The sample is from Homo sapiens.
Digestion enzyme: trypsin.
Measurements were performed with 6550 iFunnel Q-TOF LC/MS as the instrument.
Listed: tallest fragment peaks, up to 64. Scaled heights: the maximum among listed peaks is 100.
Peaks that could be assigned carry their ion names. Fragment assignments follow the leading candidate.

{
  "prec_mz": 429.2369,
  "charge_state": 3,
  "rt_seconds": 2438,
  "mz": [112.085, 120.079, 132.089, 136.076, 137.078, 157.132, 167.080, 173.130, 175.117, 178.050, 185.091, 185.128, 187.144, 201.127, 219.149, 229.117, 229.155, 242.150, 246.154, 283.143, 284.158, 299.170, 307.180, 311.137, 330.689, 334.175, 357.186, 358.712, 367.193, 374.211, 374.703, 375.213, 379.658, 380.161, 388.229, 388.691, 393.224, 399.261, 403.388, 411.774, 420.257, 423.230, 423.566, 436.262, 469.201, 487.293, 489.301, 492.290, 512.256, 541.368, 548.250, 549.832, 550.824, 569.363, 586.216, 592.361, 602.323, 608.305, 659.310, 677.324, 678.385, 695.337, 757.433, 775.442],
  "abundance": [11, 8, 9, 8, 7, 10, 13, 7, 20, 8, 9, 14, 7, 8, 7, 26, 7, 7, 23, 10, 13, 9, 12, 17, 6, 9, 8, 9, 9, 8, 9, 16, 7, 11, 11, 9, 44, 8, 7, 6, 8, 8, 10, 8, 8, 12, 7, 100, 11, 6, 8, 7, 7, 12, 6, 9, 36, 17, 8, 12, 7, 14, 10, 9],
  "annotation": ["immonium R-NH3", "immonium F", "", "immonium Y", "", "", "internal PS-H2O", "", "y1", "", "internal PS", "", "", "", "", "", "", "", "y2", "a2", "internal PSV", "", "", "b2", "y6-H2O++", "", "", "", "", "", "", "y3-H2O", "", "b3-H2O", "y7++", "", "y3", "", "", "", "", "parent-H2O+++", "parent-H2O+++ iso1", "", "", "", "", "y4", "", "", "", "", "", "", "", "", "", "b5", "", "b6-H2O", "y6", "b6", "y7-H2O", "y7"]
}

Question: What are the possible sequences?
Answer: YFSLPSVVFAR
Posterior probability: 99%
Further peaks fit a co-eluting peptide: ALLTGLLDLQAR/3 at m/z 428.59, with b2 185.128, y3 374.211, b4 399.261, y4 487.293, b6 569.363, y5 602.323